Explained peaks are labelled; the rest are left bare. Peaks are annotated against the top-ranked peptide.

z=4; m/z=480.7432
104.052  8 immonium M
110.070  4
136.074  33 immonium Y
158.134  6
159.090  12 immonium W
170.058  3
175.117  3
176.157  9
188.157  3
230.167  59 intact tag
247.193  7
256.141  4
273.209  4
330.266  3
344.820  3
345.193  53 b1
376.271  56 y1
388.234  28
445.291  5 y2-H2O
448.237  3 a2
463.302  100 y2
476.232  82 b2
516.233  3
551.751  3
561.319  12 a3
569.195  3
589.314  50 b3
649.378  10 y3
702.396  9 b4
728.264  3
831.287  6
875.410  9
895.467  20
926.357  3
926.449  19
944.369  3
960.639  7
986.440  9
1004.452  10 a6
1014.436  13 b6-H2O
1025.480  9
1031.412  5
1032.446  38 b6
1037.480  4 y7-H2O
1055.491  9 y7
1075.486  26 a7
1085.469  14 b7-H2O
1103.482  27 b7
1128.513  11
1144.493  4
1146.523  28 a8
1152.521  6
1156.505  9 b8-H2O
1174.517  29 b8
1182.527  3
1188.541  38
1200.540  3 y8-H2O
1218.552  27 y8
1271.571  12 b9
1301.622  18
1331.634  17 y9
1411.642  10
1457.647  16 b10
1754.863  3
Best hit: [TMT6plex]-DMLLYEAAPWSK[TMT6plex] with a calcium ion in place of two protons (+37.947 Da); the site is not settled - 0.90
From protein: PH domain-containing protein (NEMVEDRAFT_v1g224473, A7TAE6)
Organism: Nematostella vectensis
Precursor neutral mass: 1918.944 Da

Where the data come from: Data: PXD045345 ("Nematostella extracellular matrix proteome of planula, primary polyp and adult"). Biological source: Nematostella vectensis. Experimental condition: material: decellularized mesoglea (extracellular matrix). Enzyme: trypsin. Which instrument? Q Exactive.